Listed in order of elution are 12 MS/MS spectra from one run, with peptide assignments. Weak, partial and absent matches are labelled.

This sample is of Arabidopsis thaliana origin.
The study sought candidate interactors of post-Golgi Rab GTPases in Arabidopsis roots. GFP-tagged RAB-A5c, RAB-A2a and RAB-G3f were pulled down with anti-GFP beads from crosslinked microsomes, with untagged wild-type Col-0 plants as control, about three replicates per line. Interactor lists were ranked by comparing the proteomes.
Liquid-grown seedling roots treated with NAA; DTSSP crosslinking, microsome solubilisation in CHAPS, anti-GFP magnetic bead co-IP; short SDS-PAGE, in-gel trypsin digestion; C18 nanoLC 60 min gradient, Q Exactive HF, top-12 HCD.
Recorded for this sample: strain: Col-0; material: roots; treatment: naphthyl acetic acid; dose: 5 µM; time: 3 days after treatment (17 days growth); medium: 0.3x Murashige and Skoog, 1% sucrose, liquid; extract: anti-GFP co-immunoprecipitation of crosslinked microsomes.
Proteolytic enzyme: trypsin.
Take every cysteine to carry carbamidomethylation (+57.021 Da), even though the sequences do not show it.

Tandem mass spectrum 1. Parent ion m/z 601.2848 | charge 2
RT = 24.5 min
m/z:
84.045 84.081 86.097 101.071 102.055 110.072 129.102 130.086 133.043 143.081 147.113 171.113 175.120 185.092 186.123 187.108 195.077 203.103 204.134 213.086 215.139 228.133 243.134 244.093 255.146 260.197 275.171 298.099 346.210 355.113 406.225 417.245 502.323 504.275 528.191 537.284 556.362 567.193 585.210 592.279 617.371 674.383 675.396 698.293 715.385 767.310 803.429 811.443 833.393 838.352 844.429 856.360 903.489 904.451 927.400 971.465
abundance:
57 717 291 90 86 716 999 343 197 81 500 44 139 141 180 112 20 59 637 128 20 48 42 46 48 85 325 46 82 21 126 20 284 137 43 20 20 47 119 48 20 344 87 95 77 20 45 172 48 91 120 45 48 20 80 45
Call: (ac)-STCHGISAAAGK, probability 0.90
Modified residues: acetylation on the N-terminus
Precursor mass error: -0.6 ppm
Bonds covered: 10 of 11
Order taken from the database: S1-T2
Matched peaks: 84.08 is imm. K-NH3; 86.10 is imm. L/I; 102.06 is a1; 110.07 is imm. H; 129.10 is y1-H2O; 130.09 is y1-NH3; 133.04 is imm. C(cam); 143.08 is internal AA; 147.11 is y1; 171.11 is internal GI; 186.12 is y2-H2O; 187.11 is y2-NH3; 203.10 is a2; 204.13 is y2; 213.09 is b2-H2O; 275.17 is y3; 298.10 is internal CH; 346.21 is y4; 406.23 is y9++; 417.25 is y5; 504.28 is y6; 528.19 is b4; 567.19 is b5-H2O; 585.21 is b5; 592.28 is precursor-H2O++; 674.38 is y8; 698.29 is b6; 767.31 is b7-H2O; 811.44 is y9; 838.35 is b8-H2O; 856.36 is b8; 927.40 is b9; 971.47 is y10

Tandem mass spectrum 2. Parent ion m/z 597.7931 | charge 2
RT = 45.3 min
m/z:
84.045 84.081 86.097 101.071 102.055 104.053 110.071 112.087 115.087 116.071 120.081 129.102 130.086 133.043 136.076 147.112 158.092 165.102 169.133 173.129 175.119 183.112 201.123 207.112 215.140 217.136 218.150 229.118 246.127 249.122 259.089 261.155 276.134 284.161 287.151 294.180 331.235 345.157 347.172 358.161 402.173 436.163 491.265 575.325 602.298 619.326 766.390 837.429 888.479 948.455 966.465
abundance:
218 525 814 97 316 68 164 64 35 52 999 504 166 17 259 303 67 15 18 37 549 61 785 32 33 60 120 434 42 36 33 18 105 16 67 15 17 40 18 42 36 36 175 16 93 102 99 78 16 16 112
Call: VEEAFQCIAK, probability 0.99
Modified residues: only the fixed ones
Precursor mass error: -2.9 ppm
Bonds covered: 8 of 9
Order taken from the database: V1-E2
Matched peaks: 84.05 is imm. E-H2O; 84.08 is imm. K-NH3; 86.10 is imm. L/I; 101.07 is imm. Q; 102.06 is imm. E; 120.08 is imm. F; 129.10 is y1-H2O; 130.09 is y1-NH3; 133.04 is imm. C(cam); 147.11 is y1; 201.12 is a2; 218.15 is y2; 229.12 is b2; 276.13 is internal FQ; 331.24 is y3; 345.16 is internal CIA; 347.17 is internal AFQ; 358.16 is b3; 436.16 is internal FQC; 491.27 is y4; 602.30 is y5-NH3; 619.33 is y5; 766.39 is y6; 837.43 is y7; 948.46 is y8-H2O; 966.47 is y8

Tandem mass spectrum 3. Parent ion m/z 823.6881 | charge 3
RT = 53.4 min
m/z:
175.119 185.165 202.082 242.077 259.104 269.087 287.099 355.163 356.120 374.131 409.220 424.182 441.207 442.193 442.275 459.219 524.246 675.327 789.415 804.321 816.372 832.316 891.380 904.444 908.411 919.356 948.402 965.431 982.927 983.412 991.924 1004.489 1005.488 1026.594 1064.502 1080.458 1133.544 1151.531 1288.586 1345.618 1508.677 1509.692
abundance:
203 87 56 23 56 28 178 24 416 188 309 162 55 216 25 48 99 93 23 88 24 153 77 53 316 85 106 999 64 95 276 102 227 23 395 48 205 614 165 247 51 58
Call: N(deam)GNSISGGSGEYGHSVGPSAEDFSR, probability 0.75; NGN(deam)SISGGSGEYGHSVGPSAEDFSR, probability 0.20
Matched peaks under the best match: 175.12 is y1; 202.08 is internal NS; 259.10 is a3; 269.09 is b3-H2O; 287.10 is b3; 356.12 is b4-H2O; 374.13 is b4; 409.22 is y3; 524.25 is y4; 891.38 is y17++; 908.41 is y8; 948.40 is y19++; 965.43 is y9; 982.93 is y20-H2O++; 983.41 is y20-NH3++; 991.92 is y20++; 1064.50 is y10; 1151.53 is y11; 1288.59 is y12; 1345.62 is y13; 1508.68 is y14; 1509.69 is y14 13C

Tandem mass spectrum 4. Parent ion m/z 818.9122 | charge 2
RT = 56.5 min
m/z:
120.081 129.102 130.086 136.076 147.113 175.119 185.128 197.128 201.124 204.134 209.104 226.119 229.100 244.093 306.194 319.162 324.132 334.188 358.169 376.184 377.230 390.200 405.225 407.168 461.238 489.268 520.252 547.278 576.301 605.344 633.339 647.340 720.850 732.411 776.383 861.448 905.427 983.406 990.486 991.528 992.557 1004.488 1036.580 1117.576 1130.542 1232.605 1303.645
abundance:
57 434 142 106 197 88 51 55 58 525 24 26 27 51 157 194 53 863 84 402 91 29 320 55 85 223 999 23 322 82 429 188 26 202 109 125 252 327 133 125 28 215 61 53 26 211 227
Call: (+26)-LGHADLVEEASLGDGK, probability 0.90
Modified residues: an acetaldehyde adduct on the N-terminus
Precursor mass error: -0.3 ppm
Bonds covered: 14 of 15
Order taken from the database: L1-G2
Matched peaks: 129.10 is y1-H2O; 130.09 is y1-NH3; 147.11 is y1; 197.13 is b2; 201.12 is internal SL; 204.13 is y2; 209.10 is internal HA; 306.19 is a3; 319.16 is y3; 324.13 is internal HAD; 334.19 is b3; 358.17 is y4-H2O; 376.18 is y4; 377.23 is a4; 405.23 is b4; 489.27 is y5; 520.25 is b5; 576.30 is y6; 605.34 is a6; 633.34 is b6; 647.34 is y7; 720.85 is y14++; 732.41 is b7; 776.38 is y8; 861.45 is b8; 905.43 is y9; 990.49 is b9; 1004.49 is y10; 1117.58 is y11; 1130.54 is b11-H2O; 1232.61 is y12; 1303.65 is y13

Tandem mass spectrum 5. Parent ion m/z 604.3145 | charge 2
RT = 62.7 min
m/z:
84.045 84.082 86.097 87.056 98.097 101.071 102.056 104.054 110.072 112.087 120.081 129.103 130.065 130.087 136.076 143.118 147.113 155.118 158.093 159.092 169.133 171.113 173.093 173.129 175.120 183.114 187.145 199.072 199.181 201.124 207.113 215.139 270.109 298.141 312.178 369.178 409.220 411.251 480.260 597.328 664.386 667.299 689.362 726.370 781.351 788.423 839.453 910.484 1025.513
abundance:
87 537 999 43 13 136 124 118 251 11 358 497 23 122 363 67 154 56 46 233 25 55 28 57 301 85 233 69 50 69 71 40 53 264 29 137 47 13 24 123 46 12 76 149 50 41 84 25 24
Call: (+26)-VGDALEWVHR, probability 0.85
Modified residues: an acetaldehyde adduct on the N-terminus
Precursor mass error: -0.1 ppm
Bonds covered: 8 of 9
Order taken from the database: V1-G2
Matched peaks: 84.05 is imm. E-H2O; 86.10 is imm. L/I; 98.10 is a1; 102.06 is imm. E; 110.07 is imm. H; 112.09 is imm. R-NH3; 155.12 is a2; 158.09 is y1-NH3; 159.09 is imm. W; 175.12 is y1; 183.11 is b2; 298.14 is b3; 312.18 is y2; 369.18 is b4; 411.25 is y3; 597.33 is y4; 726.37 is y5; 839.45 is y6; 910.48 is y7; 1025.51 is y8

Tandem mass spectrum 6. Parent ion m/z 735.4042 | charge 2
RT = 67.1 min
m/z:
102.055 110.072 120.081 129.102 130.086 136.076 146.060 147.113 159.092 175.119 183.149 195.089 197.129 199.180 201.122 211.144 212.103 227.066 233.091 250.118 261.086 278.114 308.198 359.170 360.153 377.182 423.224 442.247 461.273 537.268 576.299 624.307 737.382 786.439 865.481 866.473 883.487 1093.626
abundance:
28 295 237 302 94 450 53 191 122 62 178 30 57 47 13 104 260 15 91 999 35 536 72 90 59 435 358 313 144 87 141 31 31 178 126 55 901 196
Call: NYVPLPPIN(deam)NSIK, probability 0.95
Modified residues: deamidation on N9
Precursor mass error: +0.9 ppm
Bonds covered: 7 of 12
Order taken from the database: N1-Y2, P4-L5, P7-I8, N10-I12
Matched peaks: 129.10 is y1-H2O; 130.09 is y1-NH3; 136.08 is imm. Y; 147.11 is y1; 183.15 is internal PL-CO; 197.13 is internal VP; 201.12 is internal SI; 211.14 is internal PL; 250.12 is a2; 261.09 is b2-NH3; 278.11 is b2; 308.20 is internal PLP; 359.17 is b3-H2O; 360.15 is b3-NH3; 377.18 is b3; 423.22 is internal PPIN(deam); 442.25 is y8++; 461.27 is y4; 537.27 is internal PPIN(deam)N; 576.30 is y5; 786.44 is y7; 865.48 is y8-H2O; 883.49 is y8; 1093.63 is y10

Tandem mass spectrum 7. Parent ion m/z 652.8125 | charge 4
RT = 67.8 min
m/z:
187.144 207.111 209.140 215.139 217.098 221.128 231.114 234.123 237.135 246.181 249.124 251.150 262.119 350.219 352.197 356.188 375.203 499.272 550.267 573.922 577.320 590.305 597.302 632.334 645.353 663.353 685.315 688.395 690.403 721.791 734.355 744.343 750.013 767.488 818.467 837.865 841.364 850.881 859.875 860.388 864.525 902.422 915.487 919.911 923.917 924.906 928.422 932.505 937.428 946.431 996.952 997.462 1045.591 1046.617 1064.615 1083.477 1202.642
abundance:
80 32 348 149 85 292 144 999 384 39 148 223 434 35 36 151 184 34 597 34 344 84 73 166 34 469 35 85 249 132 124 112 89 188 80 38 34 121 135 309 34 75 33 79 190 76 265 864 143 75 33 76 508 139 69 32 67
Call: FTLHVHPDRLDYADQVLGSCVK, carrying a calcium ion in place of two protons (+37.947 Da) at an undetermined site, probability 0.40
Matched peaks: 221.13 is a2; 231.11 is b2-H2O; 246.18 is y2; 249.12 is b2; 350.22 is internal LHV; 352.20 is internal TLH; 499.27 is b4; 550.27 is y5; 663.35 is y6; 685.32 is b11++; 734.36 is y13++; 850.88 is b14-H2O++; 859.88 is b14++; 923.92 is b15++; 928.42 is y16-H2O++; 937.43 is y16++; 996.95 is y17-H2O++; 997.46 is y17-H2O++ 13C

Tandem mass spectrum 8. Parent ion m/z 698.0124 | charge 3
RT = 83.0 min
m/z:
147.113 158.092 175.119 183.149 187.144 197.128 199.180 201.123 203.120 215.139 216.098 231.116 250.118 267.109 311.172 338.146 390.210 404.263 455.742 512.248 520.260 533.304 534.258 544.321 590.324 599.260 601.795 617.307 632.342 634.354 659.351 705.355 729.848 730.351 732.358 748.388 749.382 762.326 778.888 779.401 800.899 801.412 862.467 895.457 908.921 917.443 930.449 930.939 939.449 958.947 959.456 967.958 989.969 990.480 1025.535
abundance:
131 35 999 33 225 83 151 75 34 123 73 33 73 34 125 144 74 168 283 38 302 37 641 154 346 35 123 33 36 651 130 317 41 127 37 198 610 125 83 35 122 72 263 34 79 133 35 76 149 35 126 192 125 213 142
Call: LTNYPLVVEYLDTETKR, carrying a calcium ion in place of two protons (+37.947 Da) at an undetermined site, probability 0.90
Matched peaks: 158.09 is y1-NH3; 175.12 is y1; 187.14 is a2; 197.13 is b2-H2O; 215.14 is b2; 216.10 is internal TN; 311.17 is b3-H2O; 404.26 is y3; 533.30 is y4; 634.35 is y5; 732.36 is y6-NH3; 749.38 is y6; 800.90 is y13++; 862.47 is y7; 930.45 is y15-H2O++; 930.94 is y15-NH3++; 939.45 is y15++; 959.46 is b16++; 989.97 is y16++; 990.48 is y16++ 13C; 1025.54 is y8

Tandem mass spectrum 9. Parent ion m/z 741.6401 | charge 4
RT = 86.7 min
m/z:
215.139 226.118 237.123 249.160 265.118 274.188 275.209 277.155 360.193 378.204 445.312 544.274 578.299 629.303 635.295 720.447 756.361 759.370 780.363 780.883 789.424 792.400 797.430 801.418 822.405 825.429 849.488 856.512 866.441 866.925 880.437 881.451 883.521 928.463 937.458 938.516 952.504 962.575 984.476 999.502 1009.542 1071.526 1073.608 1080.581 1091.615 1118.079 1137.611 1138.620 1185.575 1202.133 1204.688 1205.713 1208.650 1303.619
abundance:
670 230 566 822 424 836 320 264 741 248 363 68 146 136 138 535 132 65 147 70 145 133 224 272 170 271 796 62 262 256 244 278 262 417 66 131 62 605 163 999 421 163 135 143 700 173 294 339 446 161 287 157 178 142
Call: ITYIAPAGQYSLKDTVIELEFQGIKK + a calcium ion in place of two protons (+37.947 Da) (site open), probability 0.40
Matched peaks: 215.14 is b2; 226.12 is internal PAG; 275.21 is y2; 360.19 is b3-H2O; 378.20 is b3; 445.31 is y4; 720.45 is y6; 801.42 is y21+++; 849.49 is y7; 880.44 is b16++; 928.46 is b17-NH3++; 962.58 is y8; 1073.61 is y9-H2O; 1091.62 is y9; 1204.69 is y10

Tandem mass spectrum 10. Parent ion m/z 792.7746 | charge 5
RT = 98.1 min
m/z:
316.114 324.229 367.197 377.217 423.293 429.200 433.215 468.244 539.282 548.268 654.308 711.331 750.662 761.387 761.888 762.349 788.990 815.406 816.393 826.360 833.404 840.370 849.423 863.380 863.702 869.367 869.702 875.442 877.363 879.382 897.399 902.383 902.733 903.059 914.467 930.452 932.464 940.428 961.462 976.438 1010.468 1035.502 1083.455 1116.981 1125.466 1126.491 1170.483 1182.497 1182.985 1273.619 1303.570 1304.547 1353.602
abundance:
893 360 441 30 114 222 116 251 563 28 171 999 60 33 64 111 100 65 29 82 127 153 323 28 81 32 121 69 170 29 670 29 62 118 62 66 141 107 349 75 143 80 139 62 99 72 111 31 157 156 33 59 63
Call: GEELFTGVVPILVELDGDVNGHKFSVSGEGEGDATYGK with a calcium ion in place of two protons (+37.947 Da) (unlocalised), probability 0.40
Matched peaks: 316.11 is b3; 324.23 is internal PIL; 367.20 is y3; 423.29 is internal VPIL; 429.20 is b4; 468.24 is y4; 539.28 is y5; 654.31 is y6; 711.33 is y7; 815.41 is b8-H2O; 816.39 is y16++; 826.36 is y24+++; 833.40 is b8; 840.37 is y8; 869.37 is y25+++; 879.38 is y9-H2O; 897.40 is y9; 902.38 is y26+++; 914.47 is b9-H2O; 932.46 is b9; 1083.46 is y11; 1170.48 is y12; 1182.50 is y23++; 1303.57 is y25++

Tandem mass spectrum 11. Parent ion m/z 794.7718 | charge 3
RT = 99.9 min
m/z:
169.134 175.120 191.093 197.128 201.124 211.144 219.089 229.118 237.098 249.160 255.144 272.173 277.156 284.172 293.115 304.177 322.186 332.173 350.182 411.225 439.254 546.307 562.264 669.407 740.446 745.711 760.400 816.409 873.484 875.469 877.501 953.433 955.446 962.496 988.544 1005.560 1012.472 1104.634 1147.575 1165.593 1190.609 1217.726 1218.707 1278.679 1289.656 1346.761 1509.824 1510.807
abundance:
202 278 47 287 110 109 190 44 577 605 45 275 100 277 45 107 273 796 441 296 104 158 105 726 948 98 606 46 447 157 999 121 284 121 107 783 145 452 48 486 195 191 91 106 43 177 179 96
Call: (ac)-HGLPVVDLYELVQHAGNILPR, probability 0.80
Matched peaks: 169.13 is internal PV-CO; 175.12 is y1; 197.13 is internal PV; 201.12 is internal DL-CO; 211.14 is internal LP; 219.09 is b2-H2O; 229.12 is internal DL; 237.10 is b2; 249.16 is internal LY-CO; 255.14 is y2-NH3; 272.17 is y2; 277.16 is internal LY; 293.12 is internal YE; 322.19 is a3; 332.17 is b3-H2O; 350.18 is b3; 411.23 is internal PVVD; 439.25 is y8++; 546.31 is b5; 669.41 is y6; 740.45 is y7; 760.40 is b7; 873.48 is b8; 877.50 is y8; 988.54 is y9-NH3; 1005.56 is y9; 1104.63 is y10; 1147.58 is b10-H2O; 1165.59 is b10; 1217.73 is y11; 1278.68 is b11; 1346.76 is y12; 1509.82 is y13

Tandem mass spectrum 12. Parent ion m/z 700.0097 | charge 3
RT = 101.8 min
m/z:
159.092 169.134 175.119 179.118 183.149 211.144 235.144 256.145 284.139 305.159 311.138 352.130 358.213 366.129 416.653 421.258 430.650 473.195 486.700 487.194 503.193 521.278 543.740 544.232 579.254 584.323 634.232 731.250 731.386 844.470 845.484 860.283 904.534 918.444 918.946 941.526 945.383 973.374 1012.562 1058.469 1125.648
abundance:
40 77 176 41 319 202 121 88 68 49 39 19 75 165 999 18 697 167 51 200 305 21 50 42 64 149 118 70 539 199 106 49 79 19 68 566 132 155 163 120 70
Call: YVQGMNEILAPIFYVFR with a calcium ion in place of two protons (+37.947 Da); the site is not settled, probability 0.90
Matched peaks: 175.12 is y1; 235.14 is a2; 305.16 is y2-NH3; 358.21 is internal PIF; 421.26 is y3; 521.28 is internal PIFY; 579.25 is b5; 584.32 is y4; 731.39 is y5; 844.47 is y6; 860.28 is b7; 918.44 is y15++; 941.53 is y7; 945.38 is a8; 973.37 is b8; 1012.56 is y8; 1125.65 is y9